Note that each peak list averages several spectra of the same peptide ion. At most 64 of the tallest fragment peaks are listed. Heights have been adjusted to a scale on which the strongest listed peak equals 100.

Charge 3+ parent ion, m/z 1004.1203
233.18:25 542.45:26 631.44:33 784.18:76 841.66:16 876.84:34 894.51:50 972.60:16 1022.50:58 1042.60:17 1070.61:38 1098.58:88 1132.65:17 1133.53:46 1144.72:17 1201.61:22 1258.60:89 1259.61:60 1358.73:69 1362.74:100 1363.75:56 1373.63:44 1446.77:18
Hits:
  EQQRPAQPYPYHAADGGSYYGDQQQR: good
Modified residues: none
Formula: C130H184N40O44
Monoisotopic mass: 3009.3390 Da
Explained intensity: 60%
Bonds covered: 9 of 25
Stretches of unproven order: E1-R4, P5-Y9, P10-Y11, H12-A13, S18-Y19, Y20-R26
Fragment ions:
m/z 894.51: y7
m/z 1144.72: y9 +SY
m/z 1201.61: y10 +G
m/z 1258.60: y11 +G
m/z 1373.63: y12 +D
m/z 542.45: b4
m/z 1098.58: b9
m/z 1358.73: b11 +PY
m/z 784.18: b13++ +HA
m/z 876.84: b15++ +AD
m/z 1070.61: a9
m/z 1259.61: y11 13C

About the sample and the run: In terms of species, the sample is from Zea mays. The fragments were produced by HCD. MS2 resolution: low (0.5 m/z tolerance).